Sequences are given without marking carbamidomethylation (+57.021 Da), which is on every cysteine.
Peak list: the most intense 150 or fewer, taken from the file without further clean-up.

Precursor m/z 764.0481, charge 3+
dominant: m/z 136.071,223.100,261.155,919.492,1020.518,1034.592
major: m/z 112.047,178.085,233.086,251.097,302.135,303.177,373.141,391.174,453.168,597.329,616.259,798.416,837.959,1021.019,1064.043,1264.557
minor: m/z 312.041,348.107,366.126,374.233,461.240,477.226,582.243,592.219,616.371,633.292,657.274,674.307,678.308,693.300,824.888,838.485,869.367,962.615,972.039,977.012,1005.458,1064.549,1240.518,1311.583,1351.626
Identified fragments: 261.155 -> y2 | 374.233 -> y3 | 616.371 -> y5 | 1034.592 -> y9 | 837.959 -> y14^2+ | 919.492 -> y15^2+ | 977.012 -> y16^2+ | 1020.518 -> y17^2+ | 1064.043 -> y18^2+ | 453.168 -> b4 | 1021.019 -> y17^2+ 13C | 1064.549 -> y18^2+ 13C
Best hit: YSSDYFDQLHAYAIELINK
ID confidence: fairly high
Modified residues: none
Formula: C106H152N24O33
Bonds covered: 9 of 18
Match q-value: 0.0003
Organism: Escherichia coli
Order not fixed by the main ion series: F6-H10, A11-I14, E15-L16, N18-K19

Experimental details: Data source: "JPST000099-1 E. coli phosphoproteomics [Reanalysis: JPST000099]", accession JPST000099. Derived from Escherichia coli. Sample conditions: extract: phosphopeptide enrichment. Digestion was done with trypsin. Run on TripleTOF 5600.